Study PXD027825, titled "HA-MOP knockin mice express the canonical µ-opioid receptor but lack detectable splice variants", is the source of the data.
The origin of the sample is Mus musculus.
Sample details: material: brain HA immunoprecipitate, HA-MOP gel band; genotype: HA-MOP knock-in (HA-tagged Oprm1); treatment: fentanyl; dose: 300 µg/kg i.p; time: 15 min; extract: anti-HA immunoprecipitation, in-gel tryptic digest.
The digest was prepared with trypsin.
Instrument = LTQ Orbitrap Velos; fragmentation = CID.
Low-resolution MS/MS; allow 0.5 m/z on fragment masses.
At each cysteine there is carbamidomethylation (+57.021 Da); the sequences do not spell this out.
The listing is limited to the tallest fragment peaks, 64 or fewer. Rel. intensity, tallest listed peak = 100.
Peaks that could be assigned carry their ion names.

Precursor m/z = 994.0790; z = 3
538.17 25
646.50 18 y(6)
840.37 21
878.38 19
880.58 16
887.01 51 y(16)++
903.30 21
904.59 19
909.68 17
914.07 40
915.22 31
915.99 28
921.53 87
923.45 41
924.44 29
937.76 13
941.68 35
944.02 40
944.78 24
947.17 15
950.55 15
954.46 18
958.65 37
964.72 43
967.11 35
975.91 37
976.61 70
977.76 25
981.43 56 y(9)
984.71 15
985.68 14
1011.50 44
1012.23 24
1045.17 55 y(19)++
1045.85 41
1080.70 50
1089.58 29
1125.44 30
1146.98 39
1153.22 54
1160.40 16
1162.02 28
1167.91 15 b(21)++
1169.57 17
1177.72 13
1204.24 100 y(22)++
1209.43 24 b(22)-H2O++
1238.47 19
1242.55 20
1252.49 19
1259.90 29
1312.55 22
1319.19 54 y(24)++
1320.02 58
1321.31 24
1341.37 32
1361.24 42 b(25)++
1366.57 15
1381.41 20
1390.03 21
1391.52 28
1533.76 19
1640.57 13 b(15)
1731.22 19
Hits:
- VTE[Methyl]TEDDSDSDSDDDEDDVHVTIGDIK, probability 25%
- VTETE[Methyl]DDSDSDSDDDEDDVHVTIGDIK, probability 5%
The fragments leave the site open.
Measured neutral mass: 2979.215 Da